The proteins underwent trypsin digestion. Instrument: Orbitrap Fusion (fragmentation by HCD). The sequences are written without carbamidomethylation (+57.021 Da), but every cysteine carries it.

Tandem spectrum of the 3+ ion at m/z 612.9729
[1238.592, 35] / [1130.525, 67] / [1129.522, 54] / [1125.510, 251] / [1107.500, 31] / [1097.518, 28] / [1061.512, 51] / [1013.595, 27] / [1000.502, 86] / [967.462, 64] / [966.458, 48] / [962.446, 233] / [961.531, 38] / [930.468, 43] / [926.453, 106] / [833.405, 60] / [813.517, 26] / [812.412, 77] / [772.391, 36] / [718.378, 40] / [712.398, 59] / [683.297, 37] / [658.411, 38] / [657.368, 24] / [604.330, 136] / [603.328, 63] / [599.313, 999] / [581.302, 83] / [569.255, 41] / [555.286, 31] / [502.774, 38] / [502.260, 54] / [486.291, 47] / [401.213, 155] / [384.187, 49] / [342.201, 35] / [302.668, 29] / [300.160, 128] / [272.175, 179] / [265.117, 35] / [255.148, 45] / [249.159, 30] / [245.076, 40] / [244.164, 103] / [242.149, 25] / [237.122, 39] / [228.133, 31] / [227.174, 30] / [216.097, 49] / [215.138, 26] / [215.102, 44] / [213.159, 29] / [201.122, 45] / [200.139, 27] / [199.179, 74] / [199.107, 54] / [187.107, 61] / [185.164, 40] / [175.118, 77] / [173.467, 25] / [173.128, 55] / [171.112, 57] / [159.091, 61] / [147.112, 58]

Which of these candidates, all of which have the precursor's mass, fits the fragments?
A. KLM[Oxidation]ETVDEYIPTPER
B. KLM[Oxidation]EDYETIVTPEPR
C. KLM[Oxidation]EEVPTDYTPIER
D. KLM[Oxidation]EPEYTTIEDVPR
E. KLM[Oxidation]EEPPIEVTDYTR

KLM[Oxidation]ETVDEYIPTPER, choice A.

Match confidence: confident
Fragment ions: 175.118 (y1 +R); 401.213 (y3 +PE); 502.260 (y4 +T); 599.313 (y5 +P); 300.160 (y5²⁺); 712.398 (y6 +I); 718.378 (b6); 833.405 (b7 +D); 962.446 (b8 +E); 1125.510 (b9 +Y); 1238.592 (b10 +I); 384.187 (y3-NH3); 581.302 (y5-H2O); 1061.512 (b9-CH4SO); 1107.500 (b9-H2O); 1097.518 (a9); 171.112 (int. PT-CO); 173.128 (int. TV-CO); 187.107 (int. VD-CO); 199.107 (int. PT); 201.122 (int. TV); 215.102 (int. VD); 245.076 (int. DE)